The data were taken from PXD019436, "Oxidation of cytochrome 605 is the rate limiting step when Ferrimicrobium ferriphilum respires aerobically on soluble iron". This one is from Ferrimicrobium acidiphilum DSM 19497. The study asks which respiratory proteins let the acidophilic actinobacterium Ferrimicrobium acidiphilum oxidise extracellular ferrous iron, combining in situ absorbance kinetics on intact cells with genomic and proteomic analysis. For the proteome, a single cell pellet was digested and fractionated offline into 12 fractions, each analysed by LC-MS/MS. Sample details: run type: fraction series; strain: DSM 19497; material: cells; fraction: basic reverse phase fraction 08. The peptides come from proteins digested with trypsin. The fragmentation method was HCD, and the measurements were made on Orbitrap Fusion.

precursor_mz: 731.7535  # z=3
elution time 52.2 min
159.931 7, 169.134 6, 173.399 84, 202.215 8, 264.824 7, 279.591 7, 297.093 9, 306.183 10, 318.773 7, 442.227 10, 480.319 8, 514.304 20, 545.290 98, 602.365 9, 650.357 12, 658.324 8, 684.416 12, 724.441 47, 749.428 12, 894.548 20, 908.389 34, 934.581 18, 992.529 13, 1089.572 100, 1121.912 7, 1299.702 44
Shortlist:
1. AVPVLGFPIPLPGDAFQVLSR (confidence 90%)
PTMs: none; Molecular formula: C105H165N25O26; Calculated monoisotopic mass: 2192.2358 Da; Backbone bonds with an ion: 7 of 20; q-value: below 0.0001; Protein match: Uncharacterized protein (FEAC_14270, A0A0D8FU33); Residues: 35-55
Annotation: 1089.572: y10, 545.290: y10++, 1299.702: y12, 894.548: b9, 514.304: internal-PVLGF, 992.529: y9, 650.357: y12++, 684.416: b7, 749.428: y6, 602.365: y5, 480.319: b5